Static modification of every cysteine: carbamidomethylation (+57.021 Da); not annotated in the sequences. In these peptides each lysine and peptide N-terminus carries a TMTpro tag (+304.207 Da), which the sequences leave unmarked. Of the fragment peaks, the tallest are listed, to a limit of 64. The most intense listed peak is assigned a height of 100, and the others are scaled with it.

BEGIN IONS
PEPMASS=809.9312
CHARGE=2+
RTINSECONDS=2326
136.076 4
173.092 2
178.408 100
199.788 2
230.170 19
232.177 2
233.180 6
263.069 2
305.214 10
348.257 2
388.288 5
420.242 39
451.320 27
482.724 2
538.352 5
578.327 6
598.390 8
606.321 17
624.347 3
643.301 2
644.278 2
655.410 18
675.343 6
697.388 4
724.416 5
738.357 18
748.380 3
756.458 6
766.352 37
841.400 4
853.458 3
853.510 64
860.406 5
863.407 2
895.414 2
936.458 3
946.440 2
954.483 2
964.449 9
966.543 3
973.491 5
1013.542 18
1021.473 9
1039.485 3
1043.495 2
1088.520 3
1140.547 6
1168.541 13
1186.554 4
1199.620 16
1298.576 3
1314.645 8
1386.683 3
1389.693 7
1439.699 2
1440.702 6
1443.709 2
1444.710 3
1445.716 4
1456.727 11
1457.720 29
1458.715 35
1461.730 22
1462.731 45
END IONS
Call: DWCPTGFK (confidence 0.99)
PTMs: only the fixed ones
Chemical formula: C62[13C]14H113N13[15N]4O19S
Calculated monoisotopic mass: 1617.8470 Da
Share of listed intensity explained: 45%
Observed mass: 1617.848 Da
Residues whose order the peaks leave open: none
Assigned peaks: 305.21 tag ion; 420.24 b1; 451.32 y1; 578.33 a2; 598.39 y2; 606.32 b2; 655.41 y3; 738.36 a3; 756.46 y4; 766.35 b3; 853.51 y5; 863.41 b4; 936.46 a5; 946.44 b5-H2O; 964.45 b5; 1013.54 y6; 1021.47 b6; 1140.55 a7; 1168.54 b7; 1199.62 y7

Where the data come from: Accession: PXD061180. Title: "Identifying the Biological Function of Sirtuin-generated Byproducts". Sample from Homo sapiens. Peptides were generated by digestion with trypsin. The peptide ions were fragmented by HCD; the mass spectrometer was Orbitrap Fusion Lumos.